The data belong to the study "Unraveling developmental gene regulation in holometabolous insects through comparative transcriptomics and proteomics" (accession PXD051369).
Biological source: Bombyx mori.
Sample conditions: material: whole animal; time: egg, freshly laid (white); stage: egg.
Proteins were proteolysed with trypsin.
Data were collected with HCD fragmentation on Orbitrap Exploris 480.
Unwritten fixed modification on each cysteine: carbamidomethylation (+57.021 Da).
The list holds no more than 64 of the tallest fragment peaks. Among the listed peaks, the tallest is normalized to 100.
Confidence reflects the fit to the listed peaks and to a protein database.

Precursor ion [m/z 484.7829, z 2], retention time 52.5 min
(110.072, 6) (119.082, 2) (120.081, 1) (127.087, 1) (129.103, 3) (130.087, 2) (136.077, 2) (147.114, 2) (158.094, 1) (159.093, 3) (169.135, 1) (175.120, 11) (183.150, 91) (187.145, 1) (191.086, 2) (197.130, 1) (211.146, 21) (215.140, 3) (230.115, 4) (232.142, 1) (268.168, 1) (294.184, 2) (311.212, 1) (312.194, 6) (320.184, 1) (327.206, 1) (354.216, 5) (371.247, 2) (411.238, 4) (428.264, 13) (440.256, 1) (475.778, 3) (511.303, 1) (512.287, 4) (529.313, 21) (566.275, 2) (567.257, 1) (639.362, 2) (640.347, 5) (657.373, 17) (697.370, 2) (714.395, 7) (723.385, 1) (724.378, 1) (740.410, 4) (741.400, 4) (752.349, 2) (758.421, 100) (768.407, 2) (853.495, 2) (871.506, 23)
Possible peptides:
* PITQTGPVR | 0.99
Calculated mass: 967.5451 Da
Mass error: +6.4 ppm
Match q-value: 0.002
Observed mass: 967.551 Da
Specificity: one end was not made by the enzyme
Peak identities:
(110.072, 6)[?] (119.082, 2)[?] (120.081, 1)[?] (127.087, 1)[?] (129.103, 3)[?] (130.087, 2)[?] (136.077, 2)[?] (147.114, 2)[?] (158.094, 1)[y1-NH3] (159.093, 3)[?] (169.135, 1)[internal-PV-CO] (175.120, 11)[y1] (183.150, 91)[a2] (187.145, 1)[internal-IT-CO] (191.086, 2)[?] (197.130, 1)[internal-PV] (211.146, 21)[b2] (215.140, 3)[internal-IT] (230.115, 4)[internal-TQ] (232.142, 1)[?] (268.168, 1)[?] (294.184, 2)[b3-H2O] (311.212, 1)[?] (312.194, 6)[b3] (320.184, 1)[y6-H2O^2] (327.206, 1)[?] (354.216, 5)[y3-NH3] (371.247, 2)[y3] (411.238, 4)[y4-NH3] (428.264, 13)[y4] (440.256, 1)[b4] (475.778, 3)[precursor-H2O^2] (511.303, 1)[y5-H2O] (512.287, 4)[y5-NH3] (529.313, 21)[y5] (566.275, 2)[?] (567.257, 1)[?] (639.362, 2)[y6-H2O] (640.347, 5)[y6-NH3] (657.373, 17)[y6] (697.370, 2)[?] (714.395, 7)[?] (723.385, 1)[?] (724.378, 1)[?] (740.410, 4)[y7-H2O] (741.400, 4)[y7-NH3] (752.349, 2)[?] (758.421, 100)[y7] (768.407, 2)[?] (853.495, 2)[y8-H2O] (871.506, 23)[y8]